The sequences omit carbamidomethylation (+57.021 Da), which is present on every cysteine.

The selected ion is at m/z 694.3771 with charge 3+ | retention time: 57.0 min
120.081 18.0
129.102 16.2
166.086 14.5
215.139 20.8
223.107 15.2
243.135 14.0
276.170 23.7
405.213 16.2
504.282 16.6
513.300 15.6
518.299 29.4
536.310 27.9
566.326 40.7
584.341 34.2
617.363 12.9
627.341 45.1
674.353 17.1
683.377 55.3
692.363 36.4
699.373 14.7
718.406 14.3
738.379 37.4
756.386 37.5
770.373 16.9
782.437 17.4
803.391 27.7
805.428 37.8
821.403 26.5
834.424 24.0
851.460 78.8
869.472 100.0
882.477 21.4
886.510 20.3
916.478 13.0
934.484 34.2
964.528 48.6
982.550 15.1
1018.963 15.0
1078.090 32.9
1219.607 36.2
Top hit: EINKVN[Deamidated]GIIESTVFKELF
Confidence in the match: firm
PTMs: deamidation on N6
Chemical formula: C96H153N21O30
Explained intensity: 58%
Bonds covered: 10 of 17
From protein: phosphoglycerate dehydrogenase (A6XGS4)
Location: 174-191
Measured neutral mass: 2080.109 Da
Peak identities:
120.081 immonium F
166.086 y1
215.139 a2
243.135 b2
276.170 int(FK)
405.213 int(FKE)
504.282 int(VFKE)
518.299 y4-H2O
536.310 y4
566.326 b5-H2O
584.341 b5
683.377 y5
699.373 b6
738.379 b7-H2O
756.386 b7
782.437 y6
851.460 b8-H2O
869.472 b8
964.528 b9-H2O
982.550 b9

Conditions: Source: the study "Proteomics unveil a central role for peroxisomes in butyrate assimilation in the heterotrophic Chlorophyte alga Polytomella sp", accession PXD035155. Sample origin: Polytomella sp. SAG 198.80. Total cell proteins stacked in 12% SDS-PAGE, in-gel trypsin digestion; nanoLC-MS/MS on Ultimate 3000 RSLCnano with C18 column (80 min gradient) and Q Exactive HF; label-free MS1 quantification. Sample conditions: strain: SAG 198.80; material: cells; medium: HAP medium with acetate (1 gC/L); time: exponential growth phase. The proteins underwent trypsin digestion. Mass spectrometer used: Q Exactive HF.